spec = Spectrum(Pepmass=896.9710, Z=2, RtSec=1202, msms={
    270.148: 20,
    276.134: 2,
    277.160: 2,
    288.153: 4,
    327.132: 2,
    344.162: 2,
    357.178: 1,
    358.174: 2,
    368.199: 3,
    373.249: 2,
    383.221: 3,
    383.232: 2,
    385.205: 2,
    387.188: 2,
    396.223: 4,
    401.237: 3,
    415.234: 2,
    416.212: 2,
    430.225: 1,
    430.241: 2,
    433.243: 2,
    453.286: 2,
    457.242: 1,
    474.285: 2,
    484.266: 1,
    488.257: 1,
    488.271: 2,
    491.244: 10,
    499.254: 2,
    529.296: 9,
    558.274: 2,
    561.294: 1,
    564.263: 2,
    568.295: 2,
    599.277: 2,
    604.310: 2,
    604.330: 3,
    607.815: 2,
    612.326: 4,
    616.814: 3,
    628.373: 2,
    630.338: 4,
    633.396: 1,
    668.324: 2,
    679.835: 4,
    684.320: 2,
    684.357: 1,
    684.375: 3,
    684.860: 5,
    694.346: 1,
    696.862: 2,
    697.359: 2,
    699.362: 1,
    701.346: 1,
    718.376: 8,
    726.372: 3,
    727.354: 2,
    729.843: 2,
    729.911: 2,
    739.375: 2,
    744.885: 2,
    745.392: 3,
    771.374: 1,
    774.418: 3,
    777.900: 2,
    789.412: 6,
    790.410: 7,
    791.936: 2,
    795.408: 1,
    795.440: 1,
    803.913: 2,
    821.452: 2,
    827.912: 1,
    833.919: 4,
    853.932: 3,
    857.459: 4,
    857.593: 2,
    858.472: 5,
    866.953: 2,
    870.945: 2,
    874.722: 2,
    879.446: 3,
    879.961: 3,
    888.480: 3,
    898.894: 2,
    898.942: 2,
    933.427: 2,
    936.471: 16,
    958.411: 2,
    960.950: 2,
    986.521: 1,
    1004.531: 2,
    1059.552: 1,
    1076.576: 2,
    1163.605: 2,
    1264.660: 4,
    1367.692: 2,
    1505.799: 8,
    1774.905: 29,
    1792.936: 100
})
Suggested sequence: VSTIQTNLFANISQEK
Confidence in the match: 99%
Theoretical neutral mass: 1791.9367 Da | Mass error: -5.1 ppm | Bonds covered: 10 of 15 | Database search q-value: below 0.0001 | Protein match: Release factor glutamine methyltransferase (prmC, B2ULA0) | Protein positions: 165-180
What each peak is: 491.244 is y4, 604.330 is y5 +I, 718.376 is y6 +N, 789.412 is y7 +A, 936.471 is y8 +F, 1163.605 is y10 +NL, 1264.660 is y11 +T, 696.862 is y12(2+) +Q, 1505.799 is y13 +I, 803.913 is y14(2+) +T, 288.153 is b3 +VST, 401.237 is b4 +I, 529.296 is b5 +Q, 630.338 is b6 +T, 857.459 is b8 +NL, 1004.531 is b9 +F, 387.188 is y3-17, 701.346 is y6-17, 744.885 is y13-17(2+), 795.408 is y14-17(2+), 270.148 is b3-18, 383.232 is b4-18, 612.326 is b6-18, 726.372 is b7-18, 727.354 is b7-17, 986.521 is b9-18, 888.480 is precursor-17(2+), 1792.936 is precursor, 430.225 is internal STIQ, 457.242 is internal IQTN, 697.359 is y12(2+) isotope, 745.392 is y13-17(2+) isotope

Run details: Organism of origin: Akkermansia muciniphila ATCC BAA-835. Conditions of this sample: strain: ATCC BAA-835; treatment: monoculture; medium: BHI base medium; material: cell pellet; time: 24 h. Digestion was done with trypsin. The instrument was timsTOF Pro.